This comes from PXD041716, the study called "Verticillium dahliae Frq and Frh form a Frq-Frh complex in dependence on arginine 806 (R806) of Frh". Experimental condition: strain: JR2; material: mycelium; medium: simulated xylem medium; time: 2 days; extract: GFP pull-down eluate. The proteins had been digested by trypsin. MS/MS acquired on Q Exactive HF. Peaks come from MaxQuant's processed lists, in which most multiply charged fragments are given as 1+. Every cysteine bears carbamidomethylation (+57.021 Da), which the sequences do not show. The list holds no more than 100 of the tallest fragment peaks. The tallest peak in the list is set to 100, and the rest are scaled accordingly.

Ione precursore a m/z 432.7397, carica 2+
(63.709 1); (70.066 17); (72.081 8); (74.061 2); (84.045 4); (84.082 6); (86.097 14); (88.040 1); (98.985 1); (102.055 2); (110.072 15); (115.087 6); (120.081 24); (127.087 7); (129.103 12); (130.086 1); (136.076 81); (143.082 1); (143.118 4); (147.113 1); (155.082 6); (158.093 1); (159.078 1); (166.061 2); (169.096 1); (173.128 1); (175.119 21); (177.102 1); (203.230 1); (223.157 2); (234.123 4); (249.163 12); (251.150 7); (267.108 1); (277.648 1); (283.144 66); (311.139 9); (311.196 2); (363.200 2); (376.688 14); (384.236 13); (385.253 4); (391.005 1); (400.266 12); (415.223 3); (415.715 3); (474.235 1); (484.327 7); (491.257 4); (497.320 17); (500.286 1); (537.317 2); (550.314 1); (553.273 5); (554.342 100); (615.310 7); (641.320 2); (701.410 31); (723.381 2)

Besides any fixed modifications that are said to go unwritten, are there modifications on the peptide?
No reportable modification.

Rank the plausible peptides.
YFGPPKR
ID confidence: high

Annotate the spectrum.
70.066 is imm. P; 84.082 is imm. K-NH3; 120.081 is imm. F; 127.087 is GP-CO internal; 136.076 is imm. Y; 155.082 is GP internal; 158.093 is y1-NH3; 175.119 is y1; 249.163 is y4++; 283.144 is a2; 311.139 is b2; 400.266 is y3; 497.320 is y4; 537.317 is y5-NH3; 554.342 is y5; 701.410 is y6

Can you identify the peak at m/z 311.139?
The signal at m/z 311.139 corresponds to b2, namely the first 2 residues (YF), charge 1+.

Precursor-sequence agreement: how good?
Expected m/z 432.7400; deviation -0.6 ppm.